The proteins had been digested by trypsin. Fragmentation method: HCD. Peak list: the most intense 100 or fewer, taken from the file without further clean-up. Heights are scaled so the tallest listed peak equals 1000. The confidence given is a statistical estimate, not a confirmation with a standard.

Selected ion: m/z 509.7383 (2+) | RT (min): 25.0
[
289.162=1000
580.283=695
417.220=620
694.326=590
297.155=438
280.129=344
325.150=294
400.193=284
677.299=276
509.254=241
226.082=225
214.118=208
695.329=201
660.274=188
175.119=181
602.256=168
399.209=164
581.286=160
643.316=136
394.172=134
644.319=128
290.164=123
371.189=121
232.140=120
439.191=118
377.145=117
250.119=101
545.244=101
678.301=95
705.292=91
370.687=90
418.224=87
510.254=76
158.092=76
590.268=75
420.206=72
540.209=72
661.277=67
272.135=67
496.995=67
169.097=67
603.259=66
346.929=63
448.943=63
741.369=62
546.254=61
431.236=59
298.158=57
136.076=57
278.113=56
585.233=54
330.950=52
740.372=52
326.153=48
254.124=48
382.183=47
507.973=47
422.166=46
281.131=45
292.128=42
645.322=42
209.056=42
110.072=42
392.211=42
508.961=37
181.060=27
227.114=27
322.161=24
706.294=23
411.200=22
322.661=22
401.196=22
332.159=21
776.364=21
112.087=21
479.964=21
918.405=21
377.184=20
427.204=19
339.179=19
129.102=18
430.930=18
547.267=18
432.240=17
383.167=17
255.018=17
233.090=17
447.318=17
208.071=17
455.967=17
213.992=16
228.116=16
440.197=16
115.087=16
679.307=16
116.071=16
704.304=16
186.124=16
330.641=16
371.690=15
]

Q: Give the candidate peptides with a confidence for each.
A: {"[Gln->pyro-Glu]-QNVNYQGGR": "high"}

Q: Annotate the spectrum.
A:
112.087 imm(R-NH3)
136.076 imm(Y)
158.092 y1-NH3
175.119 y1
186.124 internal NV-CO
208.071 b2-H2O
209.056 b2-NH3
214.118 internal NV
226.082 b2
232.140 y2
250.119 internal NY-CO
272.135 y3-NH3
278.113 internal NY
289.162 y3
290.164 y3 iso1
292.128 internal YQ
297.155 a3
298.158 a3 iso1
325.150 b3
326.153 b3 iso1
377.184 internal VNY
399.209 y4-H2O
400.193 y4-NH3
401.196 y4-NH3 iso1
411.200 a4
417.220 y4
418.224 y4 iso1
422.166 b4-NH3
439.191 b4
440.197 b4 iso1
580.283 y5
581.286 y5 iso1
585.233 b5-NH3
602.256 b5
603.259 b5 iso1
677.299 y6-NH3
678.301 y6-NH3 iso1
679.307 y6-NH3 iso2
694.326 y6
695.329 y6 iso1
776.364 y7-NH3

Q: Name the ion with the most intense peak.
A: The m/z 289.162 peak is y3, meaning the last 3 residues (GGR), charge 1+.